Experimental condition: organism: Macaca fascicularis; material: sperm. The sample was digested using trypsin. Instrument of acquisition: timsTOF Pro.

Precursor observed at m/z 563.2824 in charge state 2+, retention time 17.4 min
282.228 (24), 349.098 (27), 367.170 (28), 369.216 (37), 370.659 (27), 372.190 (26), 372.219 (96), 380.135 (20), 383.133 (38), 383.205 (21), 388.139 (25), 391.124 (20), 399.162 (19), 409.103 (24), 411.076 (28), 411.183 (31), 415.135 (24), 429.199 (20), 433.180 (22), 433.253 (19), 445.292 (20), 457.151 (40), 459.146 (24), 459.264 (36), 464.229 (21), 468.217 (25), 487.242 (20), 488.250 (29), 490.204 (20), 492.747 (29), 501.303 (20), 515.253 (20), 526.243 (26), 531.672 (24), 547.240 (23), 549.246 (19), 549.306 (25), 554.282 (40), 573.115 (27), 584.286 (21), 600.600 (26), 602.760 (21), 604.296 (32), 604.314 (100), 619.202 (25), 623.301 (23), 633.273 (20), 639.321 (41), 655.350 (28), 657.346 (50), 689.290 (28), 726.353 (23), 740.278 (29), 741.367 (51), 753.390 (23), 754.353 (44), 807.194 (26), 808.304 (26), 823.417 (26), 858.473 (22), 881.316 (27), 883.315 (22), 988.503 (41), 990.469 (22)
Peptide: HMVTGLDPQK
Confidence in the match: 95%
Molecular formula: C48H80N14O15S; Theoretical neutral mass: 1124.5648 Da; Explained intensity: 23%; Bond coverage: 5 of 9; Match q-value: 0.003; Precursor neutral mass: 1124.550 Da; Order not shown by the fragments: M2-T4, P8-K10
Interpreted peaks:
282.228 24 n/a
349.098 27 n/a
367.170 28 n/a
369.216 37 n/a
370.659 27 n/a
372.190 26 n/a
372.219 96 y3
380.135 20 n/a
383.133 38 n/a
383.205 21 n/a
388.139 25 n/a
391.124 20 n/a
399.162 19 n/a
409.103 24 n/a
411.076 28 n/a
411.183 31 n/a
415.135 24 n/a
429.199 20 n/a
433.180 22 n/a
433.253 19 n/a
445.292 20 n/a
457.151 40 n/a
459.146 24 n/a
459.264 36 n/a
464.229 21 n/a
468.217 25 n/a
487.242 20 y4
488.250 29 n/a
490.204 20 n/a
492.747 29 n/a
501.303 20 n/a
515.253 20 n/a
526.243 26 b5
531.672 24 n/a
547.240 23 n/a
549.246 19 n/a
549.306 25 n/a
554.282 40 precursor-H2O²⁺
573.115 27 n/a
584.286 21 n/a
600.600 26 n/a
602.760 21 n/a
604.296 32 n/a
604.314 100 n/a
619.202 25 n/a
623.301 23 n/a
633.273 20 n/a
639.321 41 b6
655.350 28 n/a
657.346 50 y6
689.290 28 n/a
726.353 23 a7
740.278 29 n/a
741.367 51 y7-NH3
753.390 23 n/a
754.353 44 b7
807.194 26 n/a
808.304 26 n/a
823.417 26 n/a
858.473 22 n/a
881.316 27 n/a
883.315 22 n/a
988.503 41 y9
990.469 22 n/a